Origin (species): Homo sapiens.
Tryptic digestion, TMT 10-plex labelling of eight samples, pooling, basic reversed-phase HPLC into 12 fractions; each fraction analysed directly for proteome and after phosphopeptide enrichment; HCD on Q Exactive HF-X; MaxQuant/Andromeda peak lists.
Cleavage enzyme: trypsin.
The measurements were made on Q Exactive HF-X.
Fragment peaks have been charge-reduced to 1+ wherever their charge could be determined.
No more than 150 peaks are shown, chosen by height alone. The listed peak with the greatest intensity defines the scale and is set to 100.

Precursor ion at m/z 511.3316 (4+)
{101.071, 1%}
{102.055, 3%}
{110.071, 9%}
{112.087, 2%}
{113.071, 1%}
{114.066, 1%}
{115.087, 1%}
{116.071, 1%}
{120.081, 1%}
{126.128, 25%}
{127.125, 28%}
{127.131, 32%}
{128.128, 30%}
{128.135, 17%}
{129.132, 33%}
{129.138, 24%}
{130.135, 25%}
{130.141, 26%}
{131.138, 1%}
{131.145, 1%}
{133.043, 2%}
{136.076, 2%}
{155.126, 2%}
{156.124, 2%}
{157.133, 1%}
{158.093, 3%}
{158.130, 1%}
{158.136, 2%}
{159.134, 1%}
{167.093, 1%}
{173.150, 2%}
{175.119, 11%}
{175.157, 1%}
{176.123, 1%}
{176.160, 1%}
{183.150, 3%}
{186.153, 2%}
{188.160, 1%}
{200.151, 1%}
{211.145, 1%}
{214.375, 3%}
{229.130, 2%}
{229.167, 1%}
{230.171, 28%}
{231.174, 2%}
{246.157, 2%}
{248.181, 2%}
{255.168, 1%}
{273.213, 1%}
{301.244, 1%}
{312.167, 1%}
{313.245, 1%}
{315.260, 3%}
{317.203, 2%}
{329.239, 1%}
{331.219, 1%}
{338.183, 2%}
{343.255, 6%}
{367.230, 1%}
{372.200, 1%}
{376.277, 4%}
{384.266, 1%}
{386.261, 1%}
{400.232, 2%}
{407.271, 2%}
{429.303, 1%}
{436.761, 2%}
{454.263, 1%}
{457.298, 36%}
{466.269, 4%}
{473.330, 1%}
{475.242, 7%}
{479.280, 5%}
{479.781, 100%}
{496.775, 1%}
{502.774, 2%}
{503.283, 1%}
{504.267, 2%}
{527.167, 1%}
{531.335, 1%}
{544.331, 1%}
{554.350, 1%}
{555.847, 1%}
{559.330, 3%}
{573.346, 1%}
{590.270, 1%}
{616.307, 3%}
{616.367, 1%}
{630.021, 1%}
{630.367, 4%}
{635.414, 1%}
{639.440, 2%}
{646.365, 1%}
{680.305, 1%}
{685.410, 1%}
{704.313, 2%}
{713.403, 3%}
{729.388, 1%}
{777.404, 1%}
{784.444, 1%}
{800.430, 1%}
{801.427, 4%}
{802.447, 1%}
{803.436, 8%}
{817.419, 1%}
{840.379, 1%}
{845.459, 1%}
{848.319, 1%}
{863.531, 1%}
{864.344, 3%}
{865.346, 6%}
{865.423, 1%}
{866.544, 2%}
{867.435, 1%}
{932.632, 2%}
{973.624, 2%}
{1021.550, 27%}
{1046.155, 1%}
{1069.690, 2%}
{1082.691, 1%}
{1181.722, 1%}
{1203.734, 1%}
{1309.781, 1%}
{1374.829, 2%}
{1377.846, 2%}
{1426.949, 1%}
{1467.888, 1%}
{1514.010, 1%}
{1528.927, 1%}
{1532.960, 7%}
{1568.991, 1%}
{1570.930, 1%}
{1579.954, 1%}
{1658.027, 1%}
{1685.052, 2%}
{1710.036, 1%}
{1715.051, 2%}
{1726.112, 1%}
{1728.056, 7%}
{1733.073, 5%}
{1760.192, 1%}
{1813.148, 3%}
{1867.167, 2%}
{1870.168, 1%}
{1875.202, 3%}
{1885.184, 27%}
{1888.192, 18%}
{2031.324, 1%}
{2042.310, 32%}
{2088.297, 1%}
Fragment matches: Q immonium 101.071 | H immonium 110.071 | reporter ion 126.128 | reporter ion 127.125 | reporter ion 127.131 | reporter ion 128.128 | reporter ion 128.135 | reporter ion 129.132 | reporter ion 129.138 | reporter ion 130.135 | reporter ion 130.141 | reporter ion 131.138 | reporter ion 131.145 | intact tag 230.171 | intact tag isotope 231.174 | b(1) 317.203 | y(1) 376.277 | b(2) 503.283 | b(5)^2 555.847 | b(3) 616.367 | y(4) 932.632 | b(4) 973.624 | y(5) 1069.690 | b(6) 1181.722 | b(7) 1309.781 | y(6) 1426.949 | y(8) 1726.112 | prec 2042.310
First choice: [TMT6plex]-SWIK[TMT6plex]HAQK[TMT6plex]K[TMT6plex]
Assignment confidence: 0.90
Other contenders: none
PTMs: a TMT 6/10/11-plex tag on the N-terminus, a TMT 6/10/11-plex tag on K4, a TMT 6/10/11-plex tag on K8 and a TMT 6/10/11-plex tag on K9
Monoisotopic mass: 2041.2972 Da
Share of listed intensity explained: 44%
Bonds covered: 8 of 8
Neutral mass: 2041.297 Da
Residues the ladder does not order: none